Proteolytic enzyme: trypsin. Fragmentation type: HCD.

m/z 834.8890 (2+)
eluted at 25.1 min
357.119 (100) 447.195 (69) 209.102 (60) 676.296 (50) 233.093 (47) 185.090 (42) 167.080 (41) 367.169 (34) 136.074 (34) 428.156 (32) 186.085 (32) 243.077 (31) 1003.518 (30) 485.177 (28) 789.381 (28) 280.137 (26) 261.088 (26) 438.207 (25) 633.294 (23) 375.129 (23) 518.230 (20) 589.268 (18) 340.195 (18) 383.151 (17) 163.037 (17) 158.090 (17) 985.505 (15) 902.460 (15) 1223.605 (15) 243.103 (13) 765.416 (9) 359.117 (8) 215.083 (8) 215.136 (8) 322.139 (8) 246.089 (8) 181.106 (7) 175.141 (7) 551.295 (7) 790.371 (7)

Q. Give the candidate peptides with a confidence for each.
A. EMNAGYTLISAAHAGY
Confidence in the match: 99%

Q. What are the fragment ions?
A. [(136.07, "imm Y"), (158.09, "NA-28 internal"), (181.11, "AH-28 internal"), (186.09, "NA internal"), (209.10, "AH internal"), (215.14, "TL internal"), (233.09, "a2"), (243.08, "b2-18"), (246.09, "MN internal"), (261.09, "b2"), (280.14, "AAH internal"), (322.14, "GYT internal"), (357.12, "b3-18"), (367.17, "SAAH internal"), (375.13, "b3"), (428.16, "b4-18"), (447.20, "y4"), (485.18, "b5-18"), (518.23, "y5"), (589.27, "y6"), (676.30, "y7"), (789.38, "y8"), (902.46, "y9"), (985.51, "y10-18"), (1003.52, "y10"), (1223.61, "y12")]

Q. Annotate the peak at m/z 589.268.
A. That's y6 at m/z 589.268, in other words the last 6 residues (AAHAGY), charge 1+.